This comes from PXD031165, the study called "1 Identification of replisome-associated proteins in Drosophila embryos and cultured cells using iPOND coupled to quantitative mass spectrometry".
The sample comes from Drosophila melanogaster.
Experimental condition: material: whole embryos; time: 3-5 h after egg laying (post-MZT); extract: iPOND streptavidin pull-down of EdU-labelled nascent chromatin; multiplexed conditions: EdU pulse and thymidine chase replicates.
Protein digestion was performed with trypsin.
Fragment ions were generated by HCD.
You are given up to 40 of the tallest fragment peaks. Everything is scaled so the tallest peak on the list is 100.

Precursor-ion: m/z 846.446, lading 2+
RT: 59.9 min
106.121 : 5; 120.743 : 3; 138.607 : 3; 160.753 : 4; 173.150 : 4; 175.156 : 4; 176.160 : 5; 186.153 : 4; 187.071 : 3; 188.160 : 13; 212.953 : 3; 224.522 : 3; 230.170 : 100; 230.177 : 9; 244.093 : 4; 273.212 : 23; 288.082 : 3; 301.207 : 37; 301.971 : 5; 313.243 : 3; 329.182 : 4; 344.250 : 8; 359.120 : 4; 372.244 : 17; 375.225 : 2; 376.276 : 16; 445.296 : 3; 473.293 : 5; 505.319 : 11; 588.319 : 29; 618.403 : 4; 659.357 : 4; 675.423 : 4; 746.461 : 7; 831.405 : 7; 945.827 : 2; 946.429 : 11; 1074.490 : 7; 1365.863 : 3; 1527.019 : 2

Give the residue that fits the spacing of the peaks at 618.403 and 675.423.
The gap amounts to 57.020; the matching residue is glycine (G) at residue mass 57.021.

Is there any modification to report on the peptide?
Yes, namely a TMT 6/10/11-plex tag on the N-terminus and a TMT 6/10/11-plex tag on K13.

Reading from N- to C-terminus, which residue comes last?
Lysine, i.e. K.

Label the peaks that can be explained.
{"376.276": "y1 +K[+229.1629]", "505.319": "y2 +E", "618.403": "y3 +I", "675.423": "y4 +G", "746.461": "y5 +A", "301.207": "b1 +[+229.1629]-A", "372.244": "b2 +A", "473.293": "b3 +T", "588.319": "b4 +D", "659.357": "b5 +A", "831.405": "b7 +GD", "946.429": "b8 +D", "1074.490": "b10 +AG", "273.212": "a1", "344.250": "a2", "445.296": "a3", "187.071": "int(DA)", "244.093": "int(DAG)", "288.082": "int(GDD)", "359.120": "int(DAGD)", "230.170": "cleaved tag"}

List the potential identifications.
{"[+229.1629]-AATDAGDDAGIEK[+229.1629]": "confident, 99%"}

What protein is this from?
Flap endonuclease 1 (Fen1, Q7K7A9), residues 113 to 125.

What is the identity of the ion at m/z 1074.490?
The ion b10 gives the peak at m/z 1074.490; it corresponds to the first 10 residues (AATDAGDDAG), charge 1+.

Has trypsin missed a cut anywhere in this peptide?
No site was missed.